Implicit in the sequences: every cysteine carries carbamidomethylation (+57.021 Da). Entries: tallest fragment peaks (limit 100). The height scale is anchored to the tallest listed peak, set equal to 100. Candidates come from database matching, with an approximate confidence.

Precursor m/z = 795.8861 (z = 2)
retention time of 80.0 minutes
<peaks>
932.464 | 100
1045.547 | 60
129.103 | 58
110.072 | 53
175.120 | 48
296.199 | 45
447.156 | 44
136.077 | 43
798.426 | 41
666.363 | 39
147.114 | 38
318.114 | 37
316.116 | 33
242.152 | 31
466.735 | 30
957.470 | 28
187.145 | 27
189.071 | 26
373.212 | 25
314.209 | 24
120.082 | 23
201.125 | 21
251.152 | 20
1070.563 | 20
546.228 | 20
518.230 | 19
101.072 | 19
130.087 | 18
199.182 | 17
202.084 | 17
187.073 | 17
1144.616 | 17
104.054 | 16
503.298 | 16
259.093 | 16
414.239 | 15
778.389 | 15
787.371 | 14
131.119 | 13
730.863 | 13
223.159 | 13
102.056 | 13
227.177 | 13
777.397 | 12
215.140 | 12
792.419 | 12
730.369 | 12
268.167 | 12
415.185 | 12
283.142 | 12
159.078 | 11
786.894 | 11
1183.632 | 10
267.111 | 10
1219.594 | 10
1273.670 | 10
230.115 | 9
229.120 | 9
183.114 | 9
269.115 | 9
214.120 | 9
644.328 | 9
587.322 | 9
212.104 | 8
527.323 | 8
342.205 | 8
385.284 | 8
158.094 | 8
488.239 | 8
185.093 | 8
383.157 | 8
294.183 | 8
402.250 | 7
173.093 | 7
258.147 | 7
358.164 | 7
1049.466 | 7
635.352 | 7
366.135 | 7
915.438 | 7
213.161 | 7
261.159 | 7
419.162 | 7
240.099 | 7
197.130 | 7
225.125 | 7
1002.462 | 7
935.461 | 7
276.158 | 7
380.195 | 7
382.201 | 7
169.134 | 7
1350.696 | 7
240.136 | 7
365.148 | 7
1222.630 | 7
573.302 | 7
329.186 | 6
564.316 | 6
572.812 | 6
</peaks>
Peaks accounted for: 175.120 is y1 +R; 402.250 is y3 +QV; 503.298 is y4 +T; 666.363 is y5 +Y; 932.464 is y7 +HE; 466.735 is y7^2+; 1045.547 is y8 +L; 1144.616 is y9 +V; 572.812 is y9^2+; 1273.670 is y10 +E; 730.369 is y12^2+ +GE; 189.071 is b2 +MG; 318.114 is b3 +E; 447.156 is b4 +E; 546.228 is b5 +V; 158.094 is y1-NH3; 777.397 is y6-H2O; 915.438 is y7-NH3; 419.162 is a4; 518.230 is a5; 787.371 is parent-NH3^2+; 316.116 is internal GEE; 329.186 is internal TQV; 342.205 is internal EVL; 358.164 is internal EEV; 380.195 is internal LHE; 415.185 is internal GEEV; 101.072 is imm. Q; 102.056 is imm. E; 104.054 is imm. M; 110.072 is imm. H; 136.077 is imm. Y
Interpretation: MGEEVLHEYTQVR - 0.99
Mods: none
Chemical formula: C68H107N19O23S
Cleavages seen: 10 of 12
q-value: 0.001
From protein: Aldehyde dehydrogenase (NAD(P)(+)) (ALD5, A0A1D8PGT5)
Location: 477-489
Protein's organism: Candida albicans
Observed mass: 1589.758 Da
Cleavage: one end was not made by the enzyme
Residues the ladder does not order: H7-E8, Q11-V12

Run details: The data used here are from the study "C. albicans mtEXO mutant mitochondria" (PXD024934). Sample species: Candida albicans. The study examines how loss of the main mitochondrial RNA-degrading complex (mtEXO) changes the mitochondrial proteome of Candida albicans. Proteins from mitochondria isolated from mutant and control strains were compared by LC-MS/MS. Recorded for this sample: material: isolated mitochondria; extract: FASP trypsin digest. The proteins were cleaved with trypsin. MS/MS on LTQ Orbitrap Elite, fragmentation by HCD.